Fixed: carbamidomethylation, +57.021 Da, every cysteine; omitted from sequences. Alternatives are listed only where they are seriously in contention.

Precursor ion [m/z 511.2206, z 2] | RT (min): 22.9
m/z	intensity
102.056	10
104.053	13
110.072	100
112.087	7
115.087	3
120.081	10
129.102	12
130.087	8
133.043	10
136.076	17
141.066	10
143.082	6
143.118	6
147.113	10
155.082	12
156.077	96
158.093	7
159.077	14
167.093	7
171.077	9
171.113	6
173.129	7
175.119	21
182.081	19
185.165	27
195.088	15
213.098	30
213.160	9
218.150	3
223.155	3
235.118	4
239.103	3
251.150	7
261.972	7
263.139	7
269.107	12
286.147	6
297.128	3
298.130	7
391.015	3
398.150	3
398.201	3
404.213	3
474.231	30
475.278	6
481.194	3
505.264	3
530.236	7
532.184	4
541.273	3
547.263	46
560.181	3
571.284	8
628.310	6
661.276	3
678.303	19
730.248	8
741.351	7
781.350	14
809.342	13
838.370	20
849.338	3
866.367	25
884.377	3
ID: RFQDMMGH (95%)
Monoisotopic mass: 1020.4270 Da
Precursor mass error: -0.3 ppm
Matched intensity: 52%
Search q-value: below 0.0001
Source protein: X-ray repair cross-complementing protein 6 (XRCC6, P12956)
Precursor neutral mass: 1020.427 Da
Peptide ends: one end was not made by the enzyme
Residues the ladder does not order: R1-D4
Annotated peaks: 110.072 -> immonium H, 156.077 -> y1, 547.263 -> b4, 213.098 -> y2, 866.367 -> b7, 838.370 -> a7, 678.303 -> b5, 195.088 -> y2-18, 781.350 -> a6, 104.053 -> immonium M, 809.342 -> b6, 120.081 -> immonium F, 112.087 -> immonium R-17, 530.236 -> b4-17, 661.276 -> b5-17, 849.338 -> b7-17

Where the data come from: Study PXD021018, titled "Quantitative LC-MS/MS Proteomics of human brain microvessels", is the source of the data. The sample was taken from Homo sapiens. Protein cleavage by trypsin. Instrument used: Q Exactive HF. Fragmentation used: HCD.